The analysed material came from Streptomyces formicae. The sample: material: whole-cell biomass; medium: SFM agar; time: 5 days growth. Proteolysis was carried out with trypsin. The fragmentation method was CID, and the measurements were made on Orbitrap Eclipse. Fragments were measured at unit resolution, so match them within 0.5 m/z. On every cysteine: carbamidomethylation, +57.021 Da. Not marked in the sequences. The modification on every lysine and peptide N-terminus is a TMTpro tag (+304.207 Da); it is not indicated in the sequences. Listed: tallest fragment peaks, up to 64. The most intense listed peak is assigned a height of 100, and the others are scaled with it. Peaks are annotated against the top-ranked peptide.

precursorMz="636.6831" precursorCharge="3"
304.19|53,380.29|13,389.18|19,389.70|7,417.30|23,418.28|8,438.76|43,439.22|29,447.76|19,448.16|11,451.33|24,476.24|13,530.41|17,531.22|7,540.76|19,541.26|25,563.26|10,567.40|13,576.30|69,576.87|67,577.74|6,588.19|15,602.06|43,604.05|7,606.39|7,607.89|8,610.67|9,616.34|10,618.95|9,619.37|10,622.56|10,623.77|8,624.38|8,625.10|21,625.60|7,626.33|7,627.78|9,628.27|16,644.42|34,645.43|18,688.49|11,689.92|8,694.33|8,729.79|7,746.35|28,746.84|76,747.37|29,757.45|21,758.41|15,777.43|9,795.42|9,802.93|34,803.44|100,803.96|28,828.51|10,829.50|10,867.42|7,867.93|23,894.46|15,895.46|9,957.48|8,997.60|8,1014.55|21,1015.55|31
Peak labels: 803.44 b14++ | 746.84 b13++ | 576.30 b10++ | 304.19 y2+ | 644.42 y5+ | 451.33 a2+ | 417.30 y3+ | 1014.55 y9+ | 757.45 y6+ | 540.76 b9++ | 645.43 y5+ isotope | 530.41 y4+ | 894.46 b7+ | 476.24 b8++ | 567.40 b10-H2O++ | 828.51 y7+ | 795.42 b6+ | 777.43 b6-H2O+ | 895.46 b7+ isotope | 607.89 y11++ | 418.28 y3+ isotope | 694.33 b5+ | 957.48 y8+ | 997.60 y9-NH3+ | 689.92 b12++ | 867.42 b15++ | 531.22 y4+ isotope
Possible identities:
* SSGGTTVGEALNILER, high, 99%
PTMs: only the fixed ones
Elemental formula: C74[13C]7H139N21[15N]2O29
Calculated monoisotopic mass: 1907.0285 Da
Error: -0.5 ppm
Backbone bonds with an ion: 11 of 15
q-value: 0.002
Species: Streptomyces formicae
Residues the ladder does not order: S1-T5